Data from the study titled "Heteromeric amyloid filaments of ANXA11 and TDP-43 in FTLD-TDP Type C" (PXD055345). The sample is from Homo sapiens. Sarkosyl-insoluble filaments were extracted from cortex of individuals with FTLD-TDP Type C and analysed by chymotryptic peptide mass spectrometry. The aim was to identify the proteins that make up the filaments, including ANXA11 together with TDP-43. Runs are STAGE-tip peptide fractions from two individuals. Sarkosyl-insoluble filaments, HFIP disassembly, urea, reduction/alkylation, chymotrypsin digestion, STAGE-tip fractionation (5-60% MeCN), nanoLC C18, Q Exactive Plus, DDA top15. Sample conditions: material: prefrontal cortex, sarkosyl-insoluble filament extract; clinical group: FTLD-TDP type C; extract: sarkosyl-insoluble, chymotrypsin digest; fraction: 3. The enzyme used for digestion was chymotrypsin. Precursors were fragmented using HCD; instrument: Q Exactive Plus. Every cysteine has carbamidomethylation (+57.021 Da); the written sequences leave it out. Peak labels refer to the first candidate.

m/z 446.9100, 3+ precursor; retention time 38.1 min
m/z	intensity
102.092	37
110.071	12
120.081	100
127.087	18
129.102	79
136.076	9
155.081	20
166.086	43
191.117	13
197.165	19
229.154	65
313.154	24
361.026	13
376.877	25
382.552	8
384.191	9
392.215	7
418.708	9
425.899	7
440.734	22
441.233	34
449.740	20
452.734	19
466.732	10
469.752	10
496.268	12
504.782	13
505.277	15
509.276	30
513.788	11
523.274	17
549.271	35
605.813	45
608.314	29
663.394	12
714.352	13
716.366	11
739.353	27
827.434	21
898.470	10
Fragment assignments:
y1: 166.086
y2: 313.154
y3: 384.191
y10++: 549.271
y11++: 605.813
b8: 827.434
b10++: 513.788
b9-NH3++: 469.752
b10-H2O++: 504.782
b10-NH3++: 505.277
precursor-NH3+++: 441.233
immonium F: 120.081
Putative peptide: KIARDEGGKAFF
Match confidence: 0.99
Modifications: none; Molecular formula: C61H95N17O17; Theoretical neutral mass: 1337.7092 Da; Precursor mass error: -0.8 ppm; Explained intensity: 39%; Cleavages seen: 6 of 11; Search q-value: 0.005; Measured neutral mass: 1337.708 Da